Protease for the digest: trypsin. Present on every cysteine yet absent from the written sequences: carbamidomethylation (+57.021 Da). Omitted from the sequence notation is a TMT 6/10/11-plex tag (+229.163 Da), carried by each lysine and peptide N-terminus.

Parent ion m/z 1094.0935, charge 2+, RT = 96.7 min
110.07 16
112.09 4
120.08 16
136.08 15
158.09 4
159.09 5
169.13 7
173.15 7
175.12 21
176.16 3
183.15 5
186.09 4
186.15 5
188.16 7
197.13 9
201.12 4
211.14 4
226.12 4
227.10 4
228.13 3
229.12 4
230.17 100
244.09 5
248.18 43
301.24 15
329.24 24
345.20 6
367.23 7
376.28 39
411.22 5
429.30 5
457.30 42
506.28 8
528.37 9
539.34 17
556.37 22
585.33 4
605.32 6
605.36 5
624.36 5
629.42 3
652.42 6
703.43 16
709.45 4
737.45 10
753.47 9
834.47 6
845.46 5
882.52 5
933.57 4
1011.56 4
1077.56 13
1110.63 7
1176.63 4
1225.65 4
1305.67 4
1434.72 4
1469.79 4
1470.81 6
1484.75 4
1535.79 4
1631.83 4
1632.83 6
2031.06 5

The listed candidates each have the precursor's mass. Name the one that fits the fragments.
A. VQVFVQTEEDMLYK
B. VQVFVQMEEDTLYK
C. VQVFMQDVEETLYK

Answer: C, VQVFMQDVEETLYK. Match counts for b and y ions: 9 for A, 11 for B and 19 for C.

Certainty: firm, 99%
Identified fragments:
  230.17 cleaved tag
  457.30 b2
  376.28 y1
  329.24 b1
  556.37 b3
  539.34 y2
  703.43 b4
  120.08 imm(F)
  136.08 imm(Y)
  301.24 a1
  1077.56 b7
  753.47 y4
  528.37 a3
  1110.63 y7
  652.42 y3
  1632.83 y11 M+1
  834.47 b5
  429.30 a2
  244.09 internal-QD
  882.52 y5
  1011.56 y6
  229.12 internal-VE
  1631.83 y11
  1434.72 b10
  1305.67 b9
  201.12 internal-VE-CO
  1484.75 y10
  1225.65 y8
  1176.63 b8
  228.13 internal-QV